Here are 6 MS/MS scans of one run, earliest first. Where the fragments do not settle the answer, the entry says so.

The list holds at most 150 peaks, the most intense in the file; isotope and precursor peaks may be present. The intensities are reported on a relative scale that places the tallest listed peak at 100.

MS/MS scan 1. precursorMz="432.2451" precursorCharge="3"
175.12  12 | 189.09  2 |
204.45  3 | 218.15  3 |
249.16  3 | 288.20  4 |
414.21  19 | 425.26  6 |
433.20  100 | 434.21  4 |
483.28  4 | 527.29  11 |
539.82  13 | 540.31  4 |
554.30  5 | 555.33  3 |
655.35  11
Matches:
#1 RQEILTEHVR[+14.0157] (uncertain, 45%)
#2 RQEILTE[+14.0157]HVR (outside chance, 30%)
Same sequence; the site is what is uncertain.
Fragment ions (best match):
ion	m/z
y2	288.20
y3	425.26
y4	554.30
y5	655.35
b3	414.21
b4	527.29

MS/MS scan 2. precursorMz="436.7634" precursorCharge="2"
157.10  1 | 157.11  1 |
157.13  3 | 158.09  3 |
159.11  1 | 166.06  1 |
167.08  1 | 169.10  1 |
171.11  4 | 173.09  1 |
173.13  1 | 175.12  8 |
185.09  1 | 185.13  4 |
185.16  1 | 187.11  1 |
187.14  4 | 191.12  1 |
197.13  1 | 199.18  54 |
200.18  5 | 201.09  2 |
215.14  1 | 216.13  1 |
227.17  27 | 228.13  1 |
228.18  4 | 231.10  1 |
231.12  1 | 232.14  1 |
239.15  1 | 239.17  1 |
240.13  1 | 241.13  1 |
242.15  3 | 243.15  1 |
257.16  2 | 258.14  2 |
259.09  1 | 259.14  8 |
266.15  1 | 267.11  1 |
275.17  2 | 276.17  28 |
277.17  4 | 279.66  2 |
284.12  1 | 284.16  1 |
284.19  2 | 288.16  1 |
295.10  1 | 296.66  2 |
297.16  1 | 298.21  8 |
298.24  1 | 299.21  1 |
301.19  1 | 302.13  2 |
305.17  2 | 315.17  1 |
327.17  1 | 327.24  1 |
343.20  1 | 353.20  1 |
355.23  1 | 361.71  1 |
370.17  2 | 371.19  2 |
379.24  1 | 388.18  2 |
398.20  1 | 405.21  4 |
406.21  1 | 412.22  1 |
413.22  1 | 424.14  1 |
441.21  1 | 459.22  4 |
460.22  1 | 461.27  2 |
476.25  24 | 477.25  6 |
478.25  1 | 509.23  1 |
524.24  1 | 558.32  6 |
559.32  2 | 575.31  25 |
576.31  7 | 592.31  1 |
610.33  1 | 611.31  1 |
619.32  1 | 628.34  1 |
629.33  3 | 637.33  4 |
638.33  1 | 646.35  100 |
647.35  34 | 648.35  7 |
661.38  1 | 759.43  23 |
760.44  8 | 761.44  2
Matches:
#1 ILATAQQK (favoured, 65%)
#2 LIAIADTR (outside chance, 15%)
The fragments do not clearly separate these candidates.
Fragment ions (best match):
ion	m/z
y2	275.17
y5	575.31
y5 2+	288.16
y6	646.35
y7	759.43
b2	227.17
b3	298.21
y2-H2O	257.16
y2-NH3	258.14
y6-H2O	628.34
y6-NH3	629.33
y6-NH3 2+	315.17
a2	199.18
int. LA-CO	157.13
int. AT	173.09
int. LA	185.13
a2 iso1	200.18
b2 iso1	228.18
b3 iso1	299.21
y5 iso1	576.31
y6 iso1	647.35
y6 iso2	648.35
y7 iso1	760.44
y7 iso2	761.44

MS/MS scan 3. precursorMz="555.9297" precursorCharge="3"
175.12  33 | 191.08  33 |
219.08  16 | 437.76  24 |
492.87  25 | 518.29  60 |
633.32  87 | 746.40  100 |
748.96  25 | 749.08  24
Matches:
#1 M[+15.9949]ASDNEQKLDE[+14.0157]LSR (outside chance, 35%)
Fragment ions:
ion	m/z
y1	175.12
y4	518.29
y5	633.32
y6	746.40
b2	219.08
a2	191.08

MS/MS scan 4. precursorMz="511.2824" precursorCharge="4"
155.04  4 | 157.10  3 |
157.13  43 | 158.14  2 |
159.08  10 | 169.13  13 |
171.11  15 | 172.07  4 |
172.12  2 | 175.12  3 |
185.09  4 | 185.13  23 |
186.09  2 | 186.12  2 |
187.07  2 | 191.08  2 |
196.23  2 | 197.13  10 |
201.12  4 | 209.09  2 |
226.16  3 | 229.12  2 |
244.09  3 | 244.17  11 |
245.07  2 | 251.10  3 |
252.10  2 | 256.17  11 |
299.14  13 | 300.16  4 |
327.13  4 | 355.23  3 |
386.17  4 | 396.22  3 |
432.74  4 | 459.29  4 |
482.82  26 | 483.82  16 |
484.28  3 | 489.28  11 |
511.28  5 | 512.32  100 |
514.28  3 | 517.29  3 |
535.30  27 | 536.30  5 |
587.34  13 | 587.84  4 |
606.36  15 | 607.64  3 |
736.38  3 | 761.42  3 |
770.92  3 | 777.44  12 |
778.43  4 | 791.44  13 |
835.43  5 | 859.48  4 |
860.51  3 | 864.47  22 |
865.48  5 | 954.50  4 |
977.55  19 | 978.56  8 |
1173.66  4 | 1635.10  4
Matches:
#1 AIAVEPSNSPVLSGGKPGPHK (probable, 85%)
Calculated mass: 2041.0956 Da
Bonds covered: 9 of 20
Order taken from the database: A1-I2, P6-S9, P10-V11, G14-K16, P17-K21
Fragment ions:
ion	m/z
y5	535.30
y8	777.44
y9	864.47
y9 2+	432.74
y10	977.55
y10 2+	489.28
y12	1173.66
y12 2+	587.34
b2	185.13
b3	256.17
b4	355.23
b5	484.28
y16-H2O 2+	770.92
y17-H2O 2+	835.43
a2	157.13
prec 4+	511.28
int. PS-CO	157.10
int. PV-CO	169.13
int. AV	171.11
int. PS	185.09
int. GK	186.12
int. PV	197.13
int. LS	201.12
int. KP	226.16
int. VE	229.12
int. AVE	300.16
int. PSNS	386.17
a2 iso1	158.14
int. AV iso1	172.12
y5 iso1	536.30
y12 2+ iso1	587.84
y8 iso1	778.43
y9 iso1	865.48
y10 iso1	978.56

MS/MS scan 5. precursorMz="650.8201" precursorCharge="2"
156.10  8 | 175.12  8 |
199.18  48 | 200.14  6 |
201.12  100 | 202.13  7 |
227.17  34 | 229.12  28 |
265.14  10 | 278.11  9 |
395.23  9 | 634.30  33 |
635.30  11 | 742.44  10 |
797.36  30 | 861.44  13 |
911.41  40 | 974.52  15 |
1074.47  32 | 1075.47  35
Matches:
#1 LLYNYGVC[+57.0215]E[+14.0157]R (probable, 85%)
Calculated mass: 1299.6282 Da
Bonds covered: 5 of 9
Order taken from the database: G6-E9
Fragment ions:
ion	m/z
y1	175.12
y5	634.30
y6	797.36
y7	911.41
y8	1074.47
b2	227.17
a2	199.18
int. YN	278.11
y5 iso1	635.30
y8 iso1	1075.47

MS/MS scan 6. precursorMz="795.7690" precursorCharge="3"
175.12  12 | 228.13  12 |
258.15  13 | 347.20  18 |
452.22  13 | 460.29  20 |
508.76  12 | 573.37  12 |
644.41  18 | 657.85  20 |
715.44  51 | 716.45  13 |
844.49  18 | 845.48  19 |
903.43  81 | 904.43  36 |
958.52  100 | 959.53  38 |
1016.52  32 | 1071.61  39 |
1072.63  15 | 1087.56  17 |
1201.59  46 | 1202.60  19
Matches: no reliable match

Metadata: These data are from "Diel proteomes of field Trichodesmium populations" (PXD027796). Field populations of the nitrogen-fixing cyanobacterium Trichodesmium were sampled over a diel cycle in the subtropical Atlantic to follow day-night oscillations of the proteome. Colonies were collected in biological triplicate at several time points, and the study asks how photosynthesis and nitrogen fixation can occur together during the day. Recorded for this sample: organism: Trichodesmium; material: colonies of mixed morphology; setting: open ocean surface, subtropical Atlantic; extract: SDS protein extract, tryptic digest. Digestion protease: trypsin. Instrument for these spectra: Q Exactive HF.